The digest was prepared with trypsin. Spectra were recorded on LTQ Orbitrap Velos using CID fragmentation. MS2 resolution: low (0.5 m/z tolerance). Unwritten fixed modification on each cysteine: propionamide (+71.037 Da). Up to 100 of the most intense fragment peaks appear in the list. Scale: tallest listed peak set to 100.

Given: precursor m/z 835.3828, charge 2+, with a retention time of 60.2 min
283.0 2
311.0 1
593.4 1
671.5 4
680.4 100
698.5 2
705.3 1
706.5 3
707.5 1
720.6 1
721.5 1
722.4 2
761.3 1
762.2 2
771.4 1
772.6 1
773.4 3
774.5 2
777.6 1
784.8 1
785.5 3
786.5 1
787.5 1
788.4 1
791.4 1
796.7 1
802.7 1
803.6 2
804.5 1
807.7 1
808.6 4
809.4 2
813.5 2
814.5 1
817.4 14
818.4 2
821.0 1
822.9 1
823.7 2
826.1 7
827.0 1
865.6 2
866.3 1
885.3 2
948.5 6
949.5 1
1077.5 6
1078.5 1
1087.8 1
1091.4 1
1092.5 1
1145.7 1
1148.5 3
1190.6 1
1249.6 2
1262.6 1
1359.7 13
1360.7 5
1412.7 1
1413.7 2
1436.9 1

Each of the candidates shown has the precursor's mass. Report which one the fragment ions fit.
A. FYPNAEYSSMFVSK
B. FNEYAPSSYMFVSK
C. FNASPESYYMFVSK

Choose A, FYPNAEYSSMFVSK. b and y ions that find a matching peak: 15 for A, 8 for B and 5 for C.

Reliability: high, 99%
Fragment matches: 680.4 y12²⁺, 1359.7 y12, 948.5 y8, 1077.5 y9, 1360.7 y12 13C, 671.5 y12-H2O²⁺, 785.5 y7, 1148.5 y10, 722.4 b6, 949.5 y8 13C, 1078.5 y9 13C, 786.5 y7 13C